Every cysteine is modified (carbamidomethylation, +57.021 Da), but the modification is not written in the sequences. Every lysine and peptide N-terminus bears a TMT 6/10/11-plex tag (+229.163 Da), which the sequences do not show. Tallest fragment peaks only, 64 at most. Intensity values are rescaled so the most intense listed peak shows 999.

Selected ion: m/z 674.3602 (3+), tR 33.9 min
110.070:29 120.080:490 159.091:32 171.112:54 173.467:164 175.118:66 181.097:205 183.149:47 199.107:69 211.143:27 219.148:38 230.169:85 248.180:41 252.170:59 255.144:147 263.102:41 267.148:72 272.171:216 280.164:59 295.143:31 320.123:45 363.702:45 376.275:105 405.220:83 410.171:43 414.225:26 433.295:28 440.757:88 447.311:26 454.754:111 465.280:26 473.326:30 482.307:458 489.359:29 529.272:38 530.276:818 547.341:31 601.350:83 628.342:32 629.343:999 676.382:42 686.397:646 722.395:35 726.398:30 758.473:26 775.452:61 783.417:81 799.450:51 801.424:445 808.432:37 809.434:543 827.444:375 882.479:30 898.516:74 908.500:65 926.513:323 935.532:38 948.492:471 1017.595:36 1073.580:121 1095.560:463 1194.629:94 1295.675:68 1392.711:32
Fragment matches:
- 629.343: b5
- 530.276: b4
- 686.397: y6
- 809.434: b7-H2O
- 120.080: immonium F
- 948.492: y8
- 1095.560: y9
- 482.307: y4
- 801.424: y7
- 827.444: b7
- 926.513: b8
- 272.171: y2
- 181.097: internal PT-H2O
- 255.144: y2-NH3
- 1073.580: b9
- 1194.629: y10
- 230.169: cleaved tag
- 601.350: a5
- 783.417: y7-H2O
- 898.516: a8
- 267.148: internal FF-CO
- 199.107: internal PT
- 1295.675: y11
- 175.118: y1
- 908.500: b8-H2O
- 171.112: internal PT-CO
- 799.450: a7
- 183.149: internal PI-CO
- 320.123: internal FDG
- 410.171: internal FFD
- 263.102: internal FD
- 295.143: internal FF
- 726.398: b6
- 211.143: internal PI
- 465.280: y4-NH3
Match: AGGDVPTVFFDGFPIPR
Certainty: confident, 99%
Modifications: only the fixed ones
Formula: C93[13C]4H142N21[15N]O25
Calculated monoisotopic mass: 2020.0621 Da
Precursor mass error: -1.6 ppm
Explained intensity: 85%
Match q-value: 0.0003
Source protein: UDP-glucose-glycoprotein glucosyltransferase-like protein (CTHT_0048990, G0SB58)
Taxon: Chaetomium thermophilum
Measured neutral mass: 2020.059 Da
Order not shown by the fragments: A1-D4, G12-F13, P14-I15

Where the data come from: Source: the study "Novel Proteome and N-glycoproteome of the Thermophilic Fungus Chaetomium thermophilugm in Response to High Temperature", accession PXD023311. Taxon: Thermochaetoides thermophila. Conditions of this sample: strain: CGMCC 3.17990; material: mycelium; medium: CCM medium; time: 3 days growth; temperature: 30, 50 and 55 °C mixed in one TMT set; fraction: 13. Cleavage enzyme: trypsin. MS/MS on Q Exactive Plus, fragmentation by HCD.